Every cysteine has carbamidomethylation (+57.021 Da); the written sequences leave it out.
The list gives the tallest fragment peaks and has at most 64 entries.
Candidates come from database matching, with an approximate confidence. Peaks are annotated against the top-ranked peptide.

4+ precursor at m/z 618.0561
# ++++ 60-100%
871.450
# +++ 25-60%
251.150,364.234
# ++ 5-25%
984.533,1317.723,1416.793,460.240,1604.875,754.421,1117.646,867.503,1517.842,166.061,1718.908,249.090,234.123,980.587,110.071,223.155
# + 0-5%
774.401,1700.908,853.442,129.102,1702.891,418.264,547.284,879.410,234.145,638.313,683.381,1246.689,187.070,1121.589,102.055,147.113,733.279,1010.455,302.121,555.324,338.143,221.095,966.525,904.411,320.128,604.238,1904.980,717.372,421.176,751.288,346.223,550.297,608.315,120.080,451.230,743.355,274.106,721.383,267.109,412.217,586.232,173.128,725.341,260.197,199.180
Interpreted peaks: y1 +K 147.113, y2 +I 260.197, y4 +SA 418.264, y5 +H 555.324, y6 +Q 683.381, y7 +A 754.421, y8 +I 867.503, y9 +L 980.587, y10 +H 1117.646, y11 +E 1246.689, y12 +A 1317.723, y13 +V 1416.793, y14 +T 1517.842, y15 +S 1604.875, y16 +N 1718.908, y18 +GE 1904.980, b2 +M(+15.99)T 249.090, b3 +A 320.128, b4 +T 421.176, b8 751.288, y1-H2O 129.102, y16-H2O 1700.908, b7-H2O 604.238, b8-H2O 733.279, a2 221.095, internal-AEH 338.143, internal-AEHL 451.230, imm E 102.055, imm H 110.071
Peptide candidates:
* M(+15.99)TATGSGENSTVAEHLIAQHSAIK - 0.99
Modifications: oxidation on M1 | Formula: C102H169N31O38S | Precursor error: -0.5 ppm | Explained intensity: 30% | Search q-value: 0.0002 | Stretches of unproven order: M1-T2, G5-S6, G7-E8, S21-A22
Probably mixed in: IHIPGGLSPESK/2 at m/z 617.84, with y2 234.145, b2 251.150, b3 364.234, y4 460.240, y7 717.372, y8 774.401, y9 871.450, y10 984.533, y11 1121.589

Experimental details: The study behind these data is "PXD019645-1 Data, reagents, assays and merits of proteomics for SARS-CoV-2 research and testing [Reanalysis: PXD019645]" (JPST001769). Peptides were produced with trypsin as the protease. Tandem mass spectra were obtained on Orbitrap Fusion Lumos.